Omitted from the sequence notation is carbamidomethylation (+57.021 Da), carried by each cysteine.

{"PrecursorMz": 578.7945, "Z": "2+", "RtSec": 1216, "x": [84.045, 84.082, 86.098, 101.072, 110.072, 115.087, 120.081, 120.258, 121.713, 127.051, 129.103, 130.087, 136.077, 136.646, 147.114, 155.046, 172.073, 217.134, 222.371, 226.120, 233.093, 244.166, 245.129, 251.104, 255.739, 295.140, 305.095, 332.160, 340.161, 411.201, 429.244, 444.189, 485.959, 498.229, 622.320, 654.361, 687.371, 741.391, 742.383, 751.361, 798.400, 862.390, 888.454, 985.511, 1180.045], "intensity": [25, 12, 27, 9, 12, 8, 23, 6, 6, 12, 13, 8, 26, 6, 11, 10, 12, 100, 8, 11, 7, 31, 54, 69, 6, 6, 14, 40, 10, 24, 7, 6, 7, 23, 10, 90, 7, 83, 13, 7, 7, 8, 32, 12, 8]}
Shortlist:
1. GNPFSPQNAPK	almost certain, 99%
Calculated mass: 1155.5673 Da; Bonds covered: 7 of 10; Taxon: Sordaria macrospora; Order not shown by the fragments: G1-N2, P6-Q7, N8-A9
Interpreted peaks:
84.045 Q-NH3 immonium
84.082 K-NH3 immonium
101.072 Q immonium
120.081 F immonium
129.103 y1-H2O
130.087 y1-NH3
147.114 y1
155.046 b2-NH3
172.073 b2
244.166 y2
332.160 int. PFS
340.161 int. PQN
411.201 int. PQNA
429.244 y4
654.361 y6
741.391 y7
888.454 y8
985.511 y9

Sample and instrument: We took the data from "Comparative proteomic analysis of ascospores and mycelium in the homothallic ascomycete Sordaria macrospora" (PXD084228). The sample was sourced from Sordaria macrospora. Experimental condition: genotype: wild type; medium: SWG medium. The proteins had been digested by trypsin. Fragmentation: HCD; instrument: Q Exactive HF.